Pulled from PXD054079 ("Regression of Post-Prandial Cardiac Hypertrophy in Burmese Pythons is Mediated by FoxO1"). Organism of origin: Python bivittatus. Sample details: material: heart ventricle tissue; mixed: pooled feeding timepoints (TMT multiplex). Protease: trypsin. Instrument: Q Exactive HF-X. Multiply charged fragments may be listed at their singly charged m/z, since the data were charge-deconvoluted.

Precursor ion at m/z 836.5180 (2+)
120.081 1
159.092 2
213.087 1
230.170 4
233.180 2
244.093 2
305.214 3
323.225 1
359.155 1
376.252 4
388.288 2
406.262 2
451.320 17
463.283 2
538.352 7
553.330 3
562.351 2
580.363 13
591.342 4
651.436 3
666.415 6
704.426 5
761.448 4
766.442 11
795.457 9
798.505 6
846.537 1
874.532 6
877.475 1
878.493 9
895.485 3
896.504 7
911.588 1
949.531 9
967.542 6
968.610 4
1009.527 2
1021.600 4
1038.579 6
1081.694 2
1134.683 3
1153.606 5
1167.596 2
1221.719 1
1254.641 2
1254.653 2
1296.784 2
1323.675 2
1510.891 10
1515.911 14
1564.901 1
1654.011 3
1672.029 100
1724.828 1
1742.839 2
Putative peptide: (tmtpro)-ASQLGIFISK(tmtpro)
Assignment confidence: 99%
Precursor error: -0.1 ppm
Backbone bonds with an ion: 9 of 9
Protein's organism: Python bivittatus
Identified fragments:
m/z 1672.029: prec
m/z 451.320: y1
m/z 538.352: y2
m/z 798.505: y4
m/z 874.532: b6
m/z 704.426: b4
m/z 968.610: y6
m/z 376.252: b1
m/z 1021.600: b7
m/z 591.342: b3
m/z 761.448: b5
m/z 1134.683: b8
m/z 305.214: cleaved tag
m/z 651.436: y3
m/z 1296.784: y9
m/z 1081.694: y7
m/z 463.283: b2
m/z 1221.719: b9
m/z 846.537: a6
m/z 911.588: y5
m/z 120.081: immonium F